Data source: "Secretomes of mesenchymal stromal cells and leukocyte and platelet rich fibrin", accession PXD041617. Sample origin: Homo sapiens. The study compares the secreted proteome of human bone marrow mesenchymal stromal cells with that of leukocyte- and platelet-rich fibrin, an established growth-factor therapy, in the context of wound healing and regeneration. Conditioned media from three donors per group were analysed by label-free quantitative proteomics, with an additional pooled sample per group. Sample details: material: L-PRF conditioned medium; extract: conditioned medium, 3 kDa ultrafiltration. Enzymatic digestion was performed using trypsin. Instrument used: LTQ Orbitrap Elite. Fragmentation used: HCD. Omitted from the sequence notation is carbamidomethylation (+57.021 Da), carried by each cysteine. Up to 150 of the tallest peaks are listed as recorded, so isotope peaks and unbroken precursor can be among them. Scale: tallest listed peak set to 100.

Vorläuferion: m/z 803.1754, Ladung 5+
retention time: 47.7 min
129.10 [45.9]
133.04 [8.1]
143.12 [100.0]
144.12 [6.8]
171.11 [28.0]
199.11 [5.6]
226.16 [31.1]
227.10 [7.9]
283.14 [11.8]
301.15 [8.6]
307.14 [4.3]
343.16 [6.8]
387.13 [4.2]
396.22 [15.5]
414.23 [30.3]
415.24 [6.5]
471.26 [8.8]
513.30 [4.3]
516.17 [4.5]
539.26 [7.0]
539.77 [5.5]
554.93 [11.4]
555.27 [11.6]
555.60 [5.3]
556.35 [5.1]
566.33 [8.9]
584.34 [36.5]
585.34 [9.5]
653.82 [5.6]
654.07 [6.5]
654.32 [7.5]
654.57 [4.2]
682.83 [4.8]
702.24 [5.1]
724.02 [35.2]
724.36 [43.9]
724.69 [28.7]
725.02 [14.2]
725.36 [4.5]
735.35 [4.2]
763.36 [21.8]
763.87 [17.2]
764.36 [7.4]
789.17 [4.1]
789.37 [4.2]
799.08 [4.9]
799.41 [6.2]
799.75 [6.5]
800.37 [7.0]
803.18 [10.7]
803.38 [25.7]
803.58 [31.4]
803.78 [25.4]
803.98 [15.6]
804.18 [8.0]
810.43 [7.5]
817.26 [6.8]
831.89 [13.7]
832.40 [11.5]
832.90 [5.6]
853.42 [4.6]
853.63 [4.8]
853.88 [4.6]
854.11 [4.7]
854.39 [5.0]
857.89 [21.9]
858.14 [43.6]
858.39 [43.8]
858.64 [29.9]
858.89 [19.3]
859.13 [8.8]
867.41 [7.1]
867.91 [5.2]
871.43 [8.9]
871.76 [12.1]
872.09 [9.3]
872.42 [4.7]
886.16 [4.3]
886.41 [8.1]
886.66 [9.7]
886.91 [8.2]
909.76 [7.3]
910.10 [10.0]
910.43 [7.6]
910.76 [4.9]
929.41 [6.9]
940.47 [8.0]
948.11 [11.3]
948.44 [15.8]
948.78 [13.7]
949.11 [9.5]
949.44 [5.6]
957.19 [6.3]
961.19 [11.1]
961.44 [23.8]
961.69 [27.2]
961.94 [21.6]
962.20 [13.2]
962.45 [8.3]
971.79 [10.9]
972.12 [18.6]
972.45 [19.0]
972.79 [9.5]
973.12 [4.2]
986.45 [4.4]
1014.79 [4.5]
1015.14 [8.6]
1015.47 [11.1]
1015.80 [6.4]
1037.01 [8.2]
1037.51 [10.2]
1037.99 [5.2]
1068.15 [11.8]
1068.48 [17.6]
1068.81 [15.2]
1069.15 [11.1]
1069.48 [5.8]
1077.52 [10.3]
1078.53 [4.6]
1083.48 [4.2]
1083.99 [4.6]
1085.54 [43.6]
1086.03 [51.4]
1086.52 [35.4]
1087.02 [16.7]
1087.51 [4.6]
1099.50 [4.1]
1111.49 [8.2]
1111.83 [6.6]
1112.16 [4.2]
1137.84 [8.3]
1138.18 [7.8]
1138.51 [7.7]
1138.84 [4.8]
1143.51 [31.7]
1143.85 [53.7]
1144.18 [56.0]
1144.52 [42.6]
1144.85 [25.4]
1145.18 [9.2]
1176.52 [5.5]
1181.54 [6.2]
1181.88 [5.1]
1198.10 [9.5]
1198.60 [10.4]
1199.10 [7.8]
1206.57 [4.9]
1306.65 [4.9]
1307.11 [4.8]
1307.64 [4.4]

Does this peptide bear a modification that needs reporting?
No reportable modification.

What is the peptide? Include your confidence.
1) AVGDKLPECEADDGCPKPPEIAHGYVEHSVRYQCK (prob. 0.99)

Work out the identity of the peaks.
y(2) (307.14), y(7) (940.47), y(8) (1077.52), y(8)^2 (539.26), y(9) (1206.57), y(12)^2 (763.36), y(13)^2 (831.89), y(13)^3 (554.93), y(14)^2 (867.41), y(17)^2 (1037.01), y(18)^2 (1085.54), y(18)^3 (724.02), y(20)^2 (1198.10), y(20)^3 (799.08), y(22)^2 (1306.65), y(22)^3 (871.43), y(23)^3 (909.76), y(24)^3 (948.11), y(25)^3 (971.79), y(26)^3 (1014.79), y(27)^3 (1068.15), y(29)^3 (1143.51), b(2) (171.11), b(4) (343.16), b(5) (471.26), b(6) (584.34), b(8) (810.43), b(10) (1099.50), b(20)^2 (1083.48), y(1)-H2O (129.10), b(6)-H2O (566.33), b(18)-H2O^2 (961.44), a(2) (143.12), p^5 (803.18), int PE-CO (199.11), int PK (226.16), int PE (227.10), int GDK (301.15), int PEC (387.13), int GDKL (414.23), int PECE (516.17), int PECEAD (702.24), immonium C(cam) (133.04), a(2) isotope (144.12), int GDKL isotope (415.24), y(8)^2 isotope (539.77), y(13)^3 isotope (555.27), y(13)^3 2nd isotope (555.60), b(6) isotope (585.34), y(18)^3 isotope (724.36), y(18)^3 2nd isotope (724.69), y(18)^3 3rd isotope (725.02), y(12)^2 isotope (763.87), y(12)^2 2nd isotope (764.36), y(20)^3 isotope (799.41), p^5 isotope (803.38), p^5 2nd isotope (803.58), p^5 3rd isotope (803.78), y(13)^2 isotope (832.40), y(13)^2 2nd isotope (832.90), y(14)^2 isotope (867.91), y(22)^3 isotope (871.76), y(22)^3 2nd isotope (872.09), y(22)^3 3rd isotope (872.42), y(23)^3 isotope (910.10), y(23)^3 2nd isotope (910.43), y(23)^3 3rd isotope (910.76), y(24)^3 isotope (948.44), y(24)^3 2nd isotope (948.78), y(24)^3 3rd isotope (949.11), b(18)-H2O^2 isotope (961.94), b(18)-H2O^2 2nd isotope (962.45), y(25)^3 isotope (972.12), y(25)^3 2nd isotope (972.45), y(25)^3 3rd isotope (972.79), y(17)^2 isotope (1037.51), y(27)^3 isotope (1068.48), y(27)^3 2nd isotope (1068.81), y(27)^3 3rd isotope (1069.15), y(8) isotope (1078.53), b(20)^2 isotope (1083.99), y(18)^2 isotope (1086.03), y(18)^2 2nd isotope (1086.52), y(18)^2 3rd isotope (1087.02), y(29)^3 isotope (1143.85), y(29)^3 2nd isotope (1144.18), y(29)^3 3rd isotope (1144.52), y(20)^2 isotope (1198.60), y(20)^2 2nd isotope (1199.10)